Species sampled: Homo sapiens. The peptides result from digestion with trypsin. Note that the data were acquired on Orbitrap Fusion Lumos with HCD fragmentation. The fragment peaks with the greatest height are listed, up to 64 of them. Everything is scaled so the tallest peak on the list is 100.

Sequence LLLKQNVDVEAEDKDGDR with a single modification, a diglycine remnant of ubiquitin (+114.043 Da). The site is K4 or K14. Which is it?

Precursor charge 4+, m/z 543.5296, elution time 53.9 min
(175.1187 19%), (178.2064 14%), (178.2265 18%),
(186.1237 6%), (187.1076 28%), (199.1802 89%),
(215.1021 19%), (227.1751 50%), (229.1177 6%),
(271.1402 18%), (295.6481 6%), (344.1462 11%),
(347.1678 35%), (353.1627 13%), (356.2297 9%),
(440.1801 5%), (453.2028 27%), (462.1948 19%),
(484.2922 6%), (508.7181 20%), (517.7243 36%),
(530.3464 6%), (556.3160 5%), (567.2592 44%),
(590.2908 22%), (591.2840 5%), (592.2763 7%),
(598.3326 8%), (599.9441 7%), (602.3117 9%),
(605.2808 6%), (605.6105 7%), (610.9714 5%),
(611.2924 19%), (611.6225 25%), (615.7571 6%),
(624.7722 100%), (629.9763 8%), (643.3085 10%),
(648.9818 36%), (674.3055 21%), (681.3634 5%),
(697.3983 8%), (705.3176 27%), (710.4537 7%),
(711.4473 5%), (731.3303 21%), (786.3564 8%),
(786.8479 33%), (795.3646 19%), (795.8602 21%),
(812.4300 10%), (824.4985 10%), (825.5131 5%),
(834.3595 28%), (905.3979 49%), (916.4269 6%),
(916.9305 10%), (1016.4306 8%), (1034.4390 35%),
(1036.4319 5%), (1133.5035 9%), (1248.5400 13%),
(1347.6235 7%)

Localization to K4 is in line with y10^2 at 567.2592, y11^2 at 624.7722 and y8 at 905.3979; localization to K14 is not. The site is K4, that is, LLLK[GG]QNVDVEAEDKDGDR.

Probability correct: 99%
Peak annotations: 175.1187 y1 | 347.1678 y3 | 462.1948 y4 | 590.2908 y5 | 295.6481 y5^2 | 705.3176 y6 | 353.1627 y6^2 | 834.3595 y7 | 905.3979 y8 | 453.2028 y8^2 | 1034.4390 y9 | 517.7243 y9^2 | 1133.5035 y10 | 567.2592 y10^2 | 1248.5400 y11 | 624.7722 y11^2 | 674.3055 y12^2 | 731.3303 y13^2 | 795.3646 y14^2 | 916.4269 y15^2 | 611.2924 y15^3 | 648.9818 y16^3 | 227.1751 b2 | 710.4537 b5 | 824.4985 b6 | 1016.4306 y9-H2O | 508.7181 y9-H2O^2 | 786.3564 y14-H2O^2 | 786.8479 y14-NH3^2 | 199.1802 a2 | 187.1076 internal-VD-CO | 215.1021 internal-VD | 229.1177 internal-VE | 344.1462 internal-DVE | 356.2297 internal-LK[GG] | 484.2922 internal-LK[GG]Q | 598.3326 internal-LK[GG]QN | 611.6225 y15^3+i | 795.8602 y14^2+i | 916.9305 y15^2+i